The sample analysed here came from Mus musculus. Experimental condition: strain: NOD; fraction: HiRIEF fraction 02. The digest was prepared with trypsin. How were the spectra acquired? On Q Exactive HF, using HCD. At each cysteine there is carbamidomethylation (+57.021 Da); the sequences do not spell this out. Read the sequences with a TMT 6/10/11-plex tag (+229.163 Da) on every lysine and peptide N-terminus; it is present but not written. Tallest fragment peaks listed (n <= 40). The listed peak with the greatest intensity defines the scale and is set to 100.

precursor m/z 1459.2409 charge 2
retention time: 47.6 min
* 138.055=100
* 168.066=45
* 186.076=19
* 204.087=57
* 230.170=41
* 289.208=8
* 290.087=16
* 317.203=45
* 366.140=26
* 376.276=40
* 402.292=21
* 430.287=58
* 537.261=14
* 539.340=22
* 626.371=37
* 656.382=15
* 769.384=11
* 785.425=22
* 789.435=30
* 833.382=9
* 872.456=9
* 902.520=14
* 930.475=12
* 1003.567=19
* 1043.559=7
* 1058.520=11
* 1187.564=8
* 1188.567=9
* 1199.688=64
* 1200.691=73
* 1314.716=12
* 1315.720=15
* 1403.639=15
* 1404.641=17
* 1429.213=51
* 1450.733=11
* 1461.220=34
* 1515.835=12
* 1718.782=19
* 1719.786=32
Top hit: SLPEESGEETDTVDPVTLYSYK (confidence 99%)
Modifications: only the fixed ones; Matched intensity: 63%; Cleavages seen: 16 of 21; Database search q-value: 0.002; Taxon: Mus musculus; Order not fixed by the main ion series: P3-E4, G7-E8, T10-D11, T12-V13, P15-V16
What each peak is:
* 138.055=100 unassigned
* 168.066=45 unassigned
* 186.076=19 unassigned
* 204.087=57 unassigned
* 230.170=41 whole tag
* 289.208=8 a1
* 290.087=16 unassigned
* 317.203=45 b1
* 366.140=26 unassigned
* 376.276=40 y1
* 402.292=21 a2
* 430.287=58 b2
* 537.261=14 unassigned
* 539.340=22 y2
* 626.371=37 y3
* 656.382=15 b4
* 769.384=11 unassigned
* 785.425=22 b5
* 789.435=30 y4
* 833.382=9 unassigned
* 872.456=9 b6
* 902.520=14 y5
* 930.475=12 y14^2
* 1003.567=19 y6
* 1043.559=7 unassigned
* 1058.520=11 b8
* 1187.564=8 b9
* 1188.567=9 b9 iso1
* 1199.688=64 y8
* 1200.691=73 y8 iso1
* 1314.716=12 y9
* 1315.720=15 y9 iso1
* 1403.639=15 b11
* 1404.641=17 b11 iso1
* 1429.213=51 unassigned
* 1450.733=11 prec-17^2
* 1461.220=34 unassigned
* 1515.835=12 unassigned
* 1718.782=19 b14
* 1719.786=32 b14 iso1